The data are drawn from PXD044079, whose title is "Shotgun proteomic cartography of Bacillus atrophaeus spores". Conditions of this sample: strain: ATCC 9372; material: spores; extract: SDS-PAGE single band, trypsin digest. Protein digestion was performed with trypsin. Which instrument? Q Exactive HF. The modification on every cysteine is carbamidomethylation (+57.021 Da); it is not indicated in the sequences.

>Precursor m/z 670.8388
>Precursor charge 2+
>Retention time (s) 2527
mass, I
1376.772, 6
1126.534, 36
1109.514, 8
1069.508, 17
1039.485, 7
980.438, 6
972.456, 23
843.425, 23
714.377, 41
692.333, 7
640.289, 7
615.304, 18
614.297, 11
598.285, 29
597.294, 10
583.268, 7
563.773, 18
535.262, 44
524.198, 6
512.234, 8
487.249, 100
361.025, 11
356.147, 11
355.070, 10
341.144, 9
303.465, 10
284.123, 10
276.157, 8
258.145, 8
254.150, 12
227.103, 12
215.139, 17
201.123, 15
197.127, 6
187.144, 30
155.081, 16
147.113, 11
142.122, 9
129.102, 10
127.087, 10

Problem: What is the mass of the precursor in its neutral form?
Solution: The value is 1339.663 Da, the product of (m/z − 1.00728) and 2.

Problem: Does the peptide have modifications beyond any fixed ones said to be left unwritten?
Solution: No modifications to list.

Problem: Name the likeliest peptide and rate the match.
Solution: LTGPEEVQPNEK (prob. 0.99)

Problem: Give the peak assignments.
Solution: y1 147.113; y2 276.157; y4 487.249; y5 615.304; y6 714.377; y7 843.425; y8 972.456; y9 1069.508; y9++ 535.262; y10 1126.534; y10++ 563.773; y11++ 614.297; b2 215.139; y1-H2O 129.102; y2-H2O 258.145; y5-H2O 597.294; y5-NH3 598.285; y10-NH3 1109.514; b2-H2O 197.127; b3-H2O 254.150; a2 187.144; internal GP-CO 127.087; internal GP 155.081; internal PE 227.103; internal GPE 284.123; internal PNE 341.144; internal PEE 356.147; internal PEEVQ 583.268

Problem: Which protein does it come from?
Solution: Lipoprotein (BATR1942_13120, A0ABN3ZBV2), residues 39 to 50.

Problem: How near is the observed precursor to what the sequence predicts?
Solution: Against the calculated m/z of 670.8383, the error is +0.8 ppm.